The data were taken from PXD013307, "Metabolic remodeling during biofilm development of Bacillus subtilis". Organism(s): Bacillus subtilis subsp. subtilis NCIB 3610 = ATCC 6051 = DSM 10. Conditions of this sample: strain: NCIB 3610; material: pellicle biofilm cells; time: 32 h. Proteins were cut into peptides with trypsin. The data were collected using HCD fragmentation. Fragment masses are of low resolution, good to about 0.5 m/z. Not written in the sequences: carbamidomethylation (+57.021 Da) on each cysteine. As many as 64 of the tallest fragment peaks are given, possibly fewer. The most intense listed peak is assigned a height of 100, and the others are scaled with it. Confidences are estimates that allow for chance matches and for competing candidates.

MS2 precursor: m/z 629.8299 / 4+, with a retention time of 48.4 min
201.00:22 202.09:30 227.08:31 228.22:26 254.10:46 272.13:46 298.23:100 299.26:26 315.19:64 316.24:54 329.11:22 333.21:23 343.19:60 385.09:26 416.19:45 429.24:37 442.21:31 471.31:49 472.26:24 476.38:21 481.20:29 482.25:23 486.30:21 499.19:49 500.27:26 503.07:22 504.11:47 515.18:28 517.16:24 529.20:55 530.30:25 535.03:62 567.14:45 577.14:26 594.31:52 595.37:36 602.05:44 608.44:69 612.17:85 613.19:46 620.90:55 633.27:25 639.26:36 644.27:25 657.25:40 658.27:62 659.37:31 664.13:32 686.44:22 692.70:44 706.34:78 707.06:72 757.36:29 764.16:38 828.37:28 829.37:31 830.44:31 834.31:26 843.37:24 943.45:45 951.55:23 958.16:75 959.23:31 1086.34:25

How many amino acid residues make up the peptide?
23 residues in total.

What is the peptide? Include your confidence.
{"ASIAVCPGSFDPVTYGHLDIIKR": "confident"}

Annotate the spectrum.
416.19 = y3+, 529.20 = y4+, 644.27 = y5+, 757.36 = y6+, 951.55 = y8+, 476.38 = y8++, 658.27 = y11++, 706.34 = y12++, 471.31 = y12+++, 764.16 = y13++, 958.16 = y17++, 639.26 = y17+++, 272.13 = b3+, 343.19 = b4+, 442.21 = b5+, 843.37 = b9+, 828.37 = y14-H2O++, 602.05 = b6+ or b12++, 530.30 = y4+ isotope